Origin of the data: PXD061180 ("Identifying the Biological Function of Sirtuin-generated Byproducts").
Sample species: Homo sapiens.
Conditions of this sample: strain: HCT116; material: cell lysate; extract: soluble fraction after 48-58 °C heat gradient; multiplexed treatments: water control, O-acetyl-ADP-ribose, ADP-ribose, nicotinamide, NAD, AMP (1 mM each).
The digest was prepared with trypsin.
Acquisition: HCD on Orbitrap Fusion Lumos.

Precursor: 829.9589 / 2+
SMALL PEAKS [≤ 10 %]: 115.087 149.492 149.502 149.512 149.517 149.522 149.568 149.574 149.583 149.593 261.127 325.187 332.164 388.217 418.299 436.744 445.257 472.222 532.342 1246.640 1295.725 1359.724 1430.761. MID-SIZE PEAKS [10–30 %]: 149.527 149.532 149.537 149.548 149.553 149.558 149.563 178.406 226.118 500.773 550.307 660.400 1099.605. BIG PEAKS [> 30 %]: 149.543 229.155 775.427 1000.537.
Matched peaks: 226.118 = int(PQ), 229.155 = y2, 261.127 = int(M(+15.99)L), 325.187 = int(PQV), 332.164 = int(M(+15.99)LA), 418.299 = b1, 472.222 = int(PQVM(+15.99)), 532.342 = b2, 660.400 = b3, 775.427 = b4, 1000.537 = b6, 1099.605 = b7, 1246.640 = b8, 1295.725 = b9-CH4SO, 1359.724 = b9, 1430.761 = b10
Rank 1: (+304.21)-INQDPQVM(+15.99)LAPL (confidence 0.99)
Modified residues: a TMTpro tag on the N-terminus and oxidation on M8
Calculated mass: 1657.9034 Da
Mass error: -0.1 ppm
Explained intensity: 50%
Bonds covered: 9 of 11
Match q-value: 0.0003
Source protein: Phosphoglucomutase-1 (PGM1, P36871)